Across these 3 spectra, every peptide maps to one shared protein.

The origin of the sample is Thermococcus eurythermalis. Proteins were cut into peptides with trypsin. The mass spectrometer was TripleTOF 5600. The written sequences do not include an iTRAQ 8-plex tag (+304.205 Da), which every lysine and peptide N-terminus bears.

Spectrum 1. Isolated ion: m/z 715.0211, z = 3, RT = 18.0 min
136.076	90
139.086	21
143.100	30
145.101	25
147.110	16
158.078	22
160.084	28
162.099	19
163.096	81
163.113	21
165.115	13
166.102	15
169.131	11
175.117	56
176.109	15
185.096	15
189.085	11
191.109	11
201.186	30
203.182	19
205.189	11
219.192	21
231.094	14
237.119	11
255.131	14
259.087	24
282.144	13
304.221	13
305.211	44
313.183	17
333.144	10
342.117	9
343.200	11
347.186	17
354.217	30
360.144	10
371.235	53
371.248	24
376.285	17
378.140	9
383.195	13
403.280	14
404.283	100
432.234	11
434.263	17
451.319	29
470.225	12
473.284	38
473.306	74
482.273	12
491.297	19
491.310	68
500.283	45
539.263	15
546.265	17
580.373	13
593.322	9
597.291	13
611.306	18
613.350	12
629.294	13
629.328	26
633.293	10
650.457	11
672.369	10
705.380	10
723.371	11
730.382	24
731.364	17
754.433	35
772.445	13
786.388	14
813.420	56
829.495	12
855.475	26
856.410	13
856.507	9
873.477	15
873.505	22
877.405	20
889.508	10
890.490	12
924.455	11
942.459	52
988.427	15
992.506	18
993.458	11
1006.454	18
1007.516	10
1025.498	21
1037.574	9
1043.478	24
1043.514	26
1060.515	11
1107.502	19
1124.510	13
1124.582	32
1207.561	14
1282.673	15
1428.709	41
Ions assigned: Y immonium = 136.076 | y1 = 175.117 | internal SPP = 282.144 | whole tag = 305.211 | y3-NH3 = 354.217 | y3 = 371.235 | a1 = 376.285 | internal PPST = 383.195 | b1 = 404.283 | b2-H2O = 473.306 | y4-H2O = 482.273 | b2 = 491.310 | y4 = 500.283 | y5-H2O = 611.306 | y5 = 629.328 | y6 = 730.382 | b5-H2O = 754.433 | b5 = 772.445 | b6-H2O = 855.475 | b6 = 873.505 | y7 = 877.405 | y8-CH4SO = 942.459 | y8-H2O = 988.427 | y8 = 1006.454 | y9 = 1107.502
Peptide call: VSPPSTYTEM[+15.9949]TEEPVR, confident, 99%

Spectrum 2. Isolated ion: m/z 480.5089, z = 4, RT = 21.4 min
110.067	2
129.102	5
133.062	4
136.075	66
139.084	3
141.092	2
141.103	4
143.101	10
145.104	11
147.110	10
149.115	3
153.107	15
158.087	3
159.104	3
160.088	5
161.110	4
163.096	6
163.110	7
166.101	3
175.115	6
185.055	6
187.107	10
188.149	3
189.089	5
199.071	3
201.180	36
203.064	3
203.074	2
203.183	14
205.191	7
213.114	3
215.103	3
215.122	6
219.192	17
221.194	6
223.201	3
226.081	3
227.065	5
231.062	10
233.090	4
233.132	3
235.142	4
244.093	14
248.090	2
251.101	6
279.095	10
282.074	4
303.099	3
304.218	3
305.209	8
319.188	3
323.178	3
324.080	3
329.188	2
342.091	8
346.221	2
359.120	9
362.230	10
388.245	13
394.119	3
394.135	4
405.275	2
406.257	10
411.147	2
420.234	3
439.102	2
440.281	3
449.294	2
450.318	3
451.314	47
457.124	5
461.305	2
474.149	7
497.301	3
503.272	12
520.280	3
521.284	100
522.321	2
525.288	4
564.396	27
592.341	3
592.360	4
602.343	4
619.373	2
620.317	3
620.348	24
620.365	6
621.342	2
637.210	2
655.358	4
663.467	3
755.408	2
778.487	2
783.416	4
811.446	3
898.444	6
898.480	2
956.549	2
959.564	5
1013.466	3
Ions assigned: Y immonium = 136.075 | internal DV-CO = 187.107 | internal DD-CO = 203.064 | internal DV = 215.103 | internal DD = 231.062 | internal DQ = 244.093 | internal YD-CO = 251.101 | internal YD = 279.095 | whole tag = 305.209 | internal DDQ = 359.120 | internal YDD = 394.119 | b1 = 406.257 | y1 = 451.314 | b2-H2O = 503.272 | b2 = 521.284 | y2 = 564.396 | a3 = 592.360 | b3-H2O = 602.343 | b3 = 620.348 | y3 = 663.467 | y4 = 778.487 | b4 = 783.416 | b5 = 898.444 | b6 = 1013.466
Peptide call: TDVYDDQDVLK, confident, 99%

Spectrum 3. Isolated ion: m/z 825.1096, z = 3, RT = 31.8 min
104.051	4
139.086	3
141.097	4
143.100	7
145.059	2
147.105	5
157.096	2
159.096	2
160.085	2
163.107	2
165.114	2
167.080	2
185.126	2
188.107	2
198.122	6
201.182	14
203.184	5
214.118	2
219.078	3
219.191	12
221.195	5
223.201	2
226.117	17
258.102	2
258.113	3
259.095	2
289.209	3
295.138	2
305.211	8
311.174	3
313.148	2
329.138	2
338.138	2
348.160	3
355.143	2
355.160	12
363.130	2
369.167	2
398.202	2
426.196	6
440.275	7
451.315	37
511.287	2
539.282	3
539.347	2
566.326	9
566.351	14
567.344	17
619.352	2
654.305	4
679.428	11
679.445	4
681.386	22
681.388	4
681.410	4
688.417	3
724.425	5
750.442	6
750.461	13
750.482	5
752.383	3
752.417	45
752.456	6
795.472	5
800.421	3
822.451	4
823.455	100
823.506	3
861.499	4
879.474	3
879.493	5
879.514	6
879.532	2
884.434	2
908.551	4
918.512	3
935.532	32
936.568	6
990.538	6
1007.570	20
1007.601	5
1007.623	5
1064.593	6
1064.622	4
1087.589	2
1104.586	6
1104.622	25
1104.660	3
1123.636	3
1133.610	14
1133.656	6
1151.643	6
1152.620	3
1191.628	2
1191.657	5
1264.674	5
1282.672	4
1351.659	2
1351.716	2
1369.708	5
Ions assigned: M immonium = 104.051 | internal AL = 185.126 | internal PQ-CO = 198.122 | internal VN = 214.118 | internal SM = 219.078 | internal PQ = 226.117 | internal SPQ-H2O = 295.138 | whole tag = 305.211 | internal SPQ = 313.148 | internal PQE = 355.160 | internal GSMS = 363.130 | internal PQEA = 426.196 | a1 = 440.275 | y1 = 451.315 | internal PQEAL = 539.282 | a2 = 539.347 | y2 = 566.351 | b2 = 567.344 | internal PQEALD = 654.305 | y3 = 679.428 | b3 = 681.388 | a4 = 724.425 | y4 = 750.461 | b4 = 752.417 | b5 = 823.455 | y5-H2O = 861.499 | y5 = 879.514 | b7-NH3 = 990.538 | b7 = 1007.570 | b8 = 1064.593 | y7-NH3 = 1087.589 | y7 = 1104.622 | a9 = 1123.636 | b9-H2O = 1133.610 | b9 = 1151.643 | y8 = 1191.657 | b10-H2O = 1264.674 | b10 = 1282.672 | b11-H2O = 1351.716 | b11 = 1369.708
Peptide call: YVNAALAGSMSPQEALDK, confident, 99%

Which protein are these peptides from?
Transcriptional antiterminator (TEU_03510, A0A097QSR1).

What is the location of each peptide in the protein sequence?
VSPPSTYTEMTEEPVR (267-282), TDVYDDQDVLK (375-385), YVNAALAGSMSPQEALDK (419-436).

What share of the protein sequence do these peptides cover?
Coverage: 45 of 449 residues, 10%.